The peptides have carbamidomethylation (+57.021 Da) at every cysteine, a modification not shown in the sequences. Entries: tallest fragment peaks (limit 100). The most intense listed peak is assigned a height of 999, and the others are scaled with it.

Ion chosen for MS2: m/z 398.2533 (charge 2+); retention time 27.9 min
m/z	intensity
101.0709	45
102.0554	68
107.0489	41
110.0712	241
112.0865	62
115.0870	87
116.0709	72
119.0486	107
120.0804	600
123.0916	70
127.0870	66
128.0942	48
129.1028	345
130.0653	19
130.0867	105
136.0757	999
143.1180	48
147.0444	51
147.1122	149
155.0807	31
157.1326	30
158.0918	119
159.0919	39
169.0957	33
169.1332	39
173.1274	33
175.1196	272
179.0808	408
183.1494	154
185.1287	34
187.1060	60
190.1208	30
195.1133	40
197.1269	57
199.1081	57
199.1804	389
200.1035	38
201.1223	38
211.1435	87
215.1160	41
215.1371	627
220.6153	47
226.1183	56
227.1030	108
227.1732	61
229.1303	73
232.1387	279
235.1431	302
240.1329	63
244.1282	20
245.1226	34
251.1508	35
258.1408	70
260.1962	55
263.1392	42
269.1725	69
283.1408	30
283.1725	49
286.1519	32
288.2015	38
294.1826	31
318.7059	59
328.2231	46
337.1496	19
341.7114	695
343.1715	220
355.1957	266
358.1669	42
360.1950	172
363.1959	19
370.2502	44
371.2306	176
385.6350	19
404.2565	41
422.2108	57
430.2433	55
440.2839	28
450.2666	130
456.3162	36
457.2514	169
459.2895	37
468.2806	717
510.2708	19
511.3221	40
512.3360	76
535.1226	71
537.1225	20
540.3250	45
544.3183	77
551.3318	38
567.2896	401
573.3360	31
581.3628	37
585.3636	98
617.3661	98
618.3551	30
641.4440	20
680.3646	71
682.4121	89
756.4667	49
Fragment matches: 215.1371 = y2 +PV; 328.2231 = y3 +I; 456.3162 = y4 +K; 585.3636 = y5 +E; 682.4121 = y6 +P; 341.7114 = y6 2+; 211.1435 = b2 +LP; 468.2806 = b4 +EK; 581.3628 = b5 +I; 197.1269 = y2-H2O; 450.2666 = b4-H2O; 183.1494 = a2; 440.2839 = a4; 355.1957 = internal PEK; 371.2306 = internal EKI; 102.0554 = imm E
ID: LPEKIPV
Reliability: fairly confident
Modifications: none; Formula: C38H66N8O10; Precursor mass error: +2.3 ppm; Share of listed intensity explained: 28%; Cleavages seen: 5 of 6; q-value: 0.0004

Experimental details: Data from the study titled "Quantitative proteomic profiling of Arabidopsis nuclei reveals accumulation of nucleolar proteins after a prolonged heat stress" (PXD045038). This one is from Arabidopsis thaliana. The sample: strain: Col-0; material: seedling nuclei; time: 15-day-old seedlings; medium: MS medium with 1% sucrose; extract: nuclear protein extract. Digestion was done with trypsin. The instrument in this experiment was Q Exactive Plus.